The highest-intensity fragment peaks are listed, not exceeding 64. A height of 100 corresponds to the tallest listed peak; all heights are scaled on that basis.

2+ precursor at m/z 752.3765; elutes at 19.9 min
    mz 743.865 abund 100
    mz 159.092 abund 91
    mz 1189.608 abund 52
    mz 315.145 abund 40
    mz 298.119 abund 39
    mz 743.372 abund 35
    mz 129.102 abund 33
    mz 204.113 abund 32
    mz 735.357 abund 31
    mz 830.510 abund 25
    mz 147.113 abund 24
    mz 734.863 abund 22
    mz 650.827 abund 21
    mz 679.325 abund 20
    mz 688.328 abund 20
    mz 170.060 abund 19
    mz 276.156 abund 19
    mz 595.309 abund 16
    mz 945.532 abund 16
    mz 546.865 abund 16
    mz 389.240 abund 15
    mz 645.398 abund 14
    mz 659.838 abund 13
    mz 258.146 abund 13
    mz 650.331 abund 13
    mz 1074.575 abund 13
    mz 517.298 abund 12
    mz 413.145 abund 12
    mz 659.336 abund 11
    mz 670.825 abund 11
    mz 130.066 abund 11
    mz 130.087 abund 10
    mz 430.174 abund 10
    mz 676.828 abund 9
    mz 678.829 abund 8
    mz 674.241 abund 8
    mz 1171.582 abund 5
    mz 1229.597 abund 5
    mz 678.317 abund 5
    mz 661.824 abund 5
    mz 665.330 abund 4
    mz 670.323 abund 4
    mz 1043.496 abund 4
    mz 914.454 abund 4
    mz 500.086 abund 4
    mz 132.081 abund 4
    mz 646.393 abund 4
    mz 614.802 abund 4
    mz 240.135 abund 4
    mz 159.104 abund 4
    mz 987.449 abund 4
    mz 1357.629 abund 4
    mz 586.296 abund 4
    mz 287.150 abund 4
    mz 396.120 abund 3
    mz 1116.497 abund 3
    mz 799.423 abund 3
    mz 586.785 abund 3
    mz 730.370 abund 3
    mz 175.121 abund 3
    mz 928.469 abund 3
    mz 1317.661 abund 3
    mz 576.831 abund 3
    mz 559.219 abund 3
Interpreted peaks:
ion	m/z
y1	147.113
y2	276.156
y3	389.240
y4	517.298
y5	645.398
y7	830.510
y8	945.532
y9	1074.575
y10	1189.608
y10^2+	595.309
y11	1317.661
y11^2+	659.336
b2	315.145
b3	430.174
b4	559.219
b5	674.241
b8	987.449
b10^2+	614.802
b11	1357.629
b11^2+	679.325
y1-H2O	129.102
y1-NH3	130.087
y2-H2O	258.146
y10-H2O	1171.582
y10-H2O^2+	586.296
y10-NH3^2+	586.785
y11-H2O^2+	650.331
y11-NH3^2+	650.827
b2-NH3	298.119
b3-NH3	413.145
b11-H2O^2+	670.323
a2	287.150
precursor-H2O^2+	743.372
precursor-NH3^2+	743.865
imm(W)	159.092
y11^2+ iso1	659.838
Interpretation: WQDEDGKKQLEK
Conf.: 99%
Modifications: none
Formula: C65H102N18O23
Calculated mass: 1502.7365 Da
Explained intensity: 74%
Bonds covered: 10 of 11
Species: Homo sapiens
Order taken from the database: G6-K7

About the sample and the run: The sample was obtained from Homo sapiens. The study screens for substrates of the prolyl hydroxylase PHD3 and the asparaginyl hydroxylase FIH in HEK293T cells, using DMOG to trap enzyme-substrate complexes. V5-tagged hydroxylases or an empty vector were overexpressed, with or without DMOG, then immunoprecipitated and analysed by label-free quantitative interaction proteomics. Proteins were subjected to digestion with trypsin. Ion dissociation was performed by HCD.